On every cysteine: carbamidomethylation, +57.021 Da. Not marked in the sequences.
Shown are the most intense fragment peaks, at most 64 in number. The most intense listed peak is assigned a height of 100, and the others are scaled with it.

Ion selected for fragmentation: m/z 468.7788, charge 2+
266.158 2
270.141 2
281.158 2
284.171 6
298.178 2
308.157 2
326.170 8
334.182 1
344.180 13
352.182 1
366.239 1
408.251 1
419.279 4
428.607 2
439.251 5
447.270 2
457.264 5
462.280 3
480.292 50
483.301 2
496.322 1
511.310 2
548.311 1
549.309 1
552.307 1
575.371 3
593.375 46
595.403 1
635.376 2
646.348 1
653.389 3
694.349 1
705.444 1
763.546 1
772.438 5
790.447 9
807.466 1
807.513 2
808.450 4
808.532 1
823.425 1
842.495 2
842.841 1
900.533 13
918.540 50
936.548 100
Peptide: EK(hib)LPVHK 45%; EK(hib)IPVHK 45%
Observed mass: 935.543 Da
Labelled peaks (first sequence): 284.171 = y2 | 480.292 = y4 | 593.375 = y5 | 807.513 = y6 | 344.180 = b2 | 457.264 = b3 | 653.389 = b5 | 790.447 = b6 | 266.158 = y2-H2O | 462.280 = y4-H2O | 326.170 = b2-H2O | 439.251 = b3-H2O | 635.376 = b5-H2O | 772.438 = b6-H2O | 936.548 = prec | 447.270 = int. LPVH

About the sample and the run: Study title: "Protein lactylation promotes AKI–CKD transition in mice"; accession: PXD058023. Sample organism: Mus musculus. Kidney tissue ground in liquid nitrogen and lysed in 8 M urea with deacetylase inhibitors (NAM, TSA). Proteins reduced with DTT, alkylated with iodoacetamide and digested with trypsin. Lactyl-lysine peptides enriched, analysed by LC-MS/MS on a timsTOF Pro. Recorded for this sample: material: kidney. Enzyme: trypsin. Instrument for these spectra: timsTOF Pro. Fragment peaks have been charge-reduced to 1+ wherever their charge could be determined.